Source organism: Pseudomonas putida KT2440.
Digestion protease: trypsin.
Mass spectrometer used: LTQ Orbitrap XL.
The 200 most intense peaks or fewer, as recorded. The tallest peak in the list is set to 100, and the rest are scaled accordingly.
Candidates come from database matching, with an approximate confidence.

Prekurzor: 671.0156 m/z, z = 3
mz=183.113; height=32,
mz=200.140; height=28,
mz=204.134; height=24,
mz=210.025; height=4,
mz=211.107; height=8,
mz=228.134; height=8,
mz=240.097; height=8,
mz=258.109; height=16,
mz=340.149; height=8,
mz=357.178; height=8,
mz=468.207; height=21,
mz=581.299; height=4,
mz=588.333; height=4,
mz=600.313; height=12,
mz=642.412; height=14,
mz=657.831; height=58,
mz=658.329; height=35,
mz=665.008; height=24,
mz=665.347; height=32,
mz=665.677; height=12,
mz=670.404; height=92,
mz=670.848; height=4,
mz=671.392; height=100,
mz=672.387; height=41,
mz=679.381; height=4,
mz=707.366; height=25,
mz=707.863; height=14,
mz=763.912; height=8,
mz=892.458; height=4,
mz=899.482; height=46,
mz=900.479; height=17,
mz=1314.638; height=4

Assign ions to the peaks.
204.134 = y2 | 588.333 = y6 | 899.482 = y9 | 600.313 = y12 2+ | 1314.638 = y13 | 657.831 = y13 2+ | 707.366 = y14 2+ | 763.912 = y15 2+ | 892.458 = y17 2+ | 228.134 = b2 | 357.178 = b3 | 211.107 = b2-NH3 | 340.149 = b3-NH3 | 468.207 = b4-NH3 | 581.299 = b5-NH3 | 679.381 = b6-H2O | 200.140 = a2 | 665.008 = prec-H2O 3+ | 665.347 = prec-NH3 3+ | 240.097 = internal EQ-H2O | 258.109 = internal EQ | 658.329 = y13 2+ 13C | 665.677 = prec-NH3 3+ 13C | 707.863 = y14 2+ 13C | 900.479 = y9 13C

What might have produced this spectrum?
1) QVEQLVN[Deamidated]GDKPVDAEALGK | 0.99

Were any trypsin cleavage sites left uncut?
None.

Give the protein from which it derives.
Imelysin-like domain-containing protein (PP_0909, Q88PE1), residues 112 to 130.

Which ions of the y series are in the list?
y2, y6, y9, y12, y13, y14, y15 and y17.

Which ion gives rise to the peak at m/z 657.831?
The peak at m/z 657.831 is the ion y13 2+, which here means the last 13 residues (NGDKPVDAEALGK), charge 2+.